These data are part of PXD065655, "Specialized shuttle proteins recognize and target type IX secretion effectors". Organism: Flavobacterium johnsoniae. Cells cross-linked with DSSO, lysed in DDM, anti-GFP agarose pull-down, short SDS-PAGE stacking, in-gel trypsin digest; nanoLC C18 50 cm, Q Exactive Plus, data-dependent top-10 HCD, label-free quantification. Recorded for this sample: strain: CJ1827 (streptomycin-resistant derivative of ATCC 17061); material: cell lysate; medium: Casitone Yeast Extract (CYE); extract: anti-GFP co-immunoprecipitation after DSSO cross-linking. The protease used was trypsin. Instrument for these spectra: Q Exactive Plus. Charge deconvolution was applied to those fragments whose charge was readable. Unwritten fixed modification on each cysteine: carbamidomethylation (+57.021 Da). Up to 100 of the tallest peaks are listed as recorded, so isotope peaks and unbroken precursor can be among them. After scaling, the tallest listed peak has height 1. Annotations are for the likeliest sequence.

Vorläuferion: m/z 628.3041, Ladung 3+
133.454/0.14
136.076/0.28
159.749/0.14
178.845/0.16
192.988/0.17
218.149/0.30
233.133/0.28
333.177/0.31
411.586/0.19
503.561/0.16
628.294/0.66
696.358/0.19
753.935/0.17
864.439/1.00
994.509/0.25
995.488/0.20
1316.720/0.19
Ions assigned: y2+ +AK 218.15 | y3+ +N[+0.9840] 333.18 | y6+ +SYL 696.36 | y8+ +PA 864.44 | imm. Y 136.08
Peptide matches: {"GASDFYQHIPASYLN[+0.9840]AK": "90%"}
Mods: deamidation on N15; Calculated monoisotopic mass: 1881.8897 Da; Intensity explained: 43%; Bonds covered: 4 of 16; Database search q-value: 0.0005; Protein's organism: Flavobacterium johnsoniae; Measured neutral mass: 1881.890 Da; Order not shown by the fragments: G1-I9, P10-A11, S12-L14, A16-K17